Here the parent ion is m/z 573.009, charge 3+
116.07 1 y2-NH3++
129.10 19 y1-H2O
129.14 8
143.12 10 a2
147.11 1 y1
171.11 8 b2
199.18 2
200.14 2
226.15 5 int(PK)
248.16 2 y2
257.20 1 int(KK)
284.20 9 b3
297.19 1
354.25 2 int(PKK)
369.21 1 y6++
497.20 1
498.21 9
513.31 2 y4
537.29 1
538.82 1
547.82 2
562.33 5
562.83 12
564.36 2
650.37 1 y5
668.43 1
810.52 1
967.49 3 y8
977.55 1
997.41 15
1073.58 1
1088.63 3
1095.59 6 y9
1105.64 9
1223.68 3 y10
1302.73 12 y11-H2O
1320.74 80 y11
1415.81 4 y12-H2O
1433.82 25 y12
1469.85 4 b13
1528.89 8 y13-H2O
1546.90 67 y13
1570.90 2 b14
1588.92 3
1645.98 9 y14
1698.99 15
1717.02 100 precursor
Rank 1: AVLLPKKTESHHKTK
Probability correct: 0.99
Modifications: none
Formula: C77H133N23O21
Calculated mass: 1716.0046 Da
Share of listed intensity explained: 80%
Backbone bonds with an ion: 12 of 14
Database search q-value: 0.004
From protein: Histone H2A type 1-J (H2AC14, Q99878)
Residues: 114-128
Taxon: Homo sapiens
Measured neutral mass: 1716.005 Da
Residues whose order the peaks leave open: T8-E9, H12-K13

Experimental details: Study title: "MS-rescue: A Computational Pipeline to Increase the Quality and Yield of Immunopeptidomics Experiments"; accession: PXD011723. The sample comes from Homo sapiens. Enzyme field: none; sample not digested. Instrument = Orbitrap Fusion Lumos.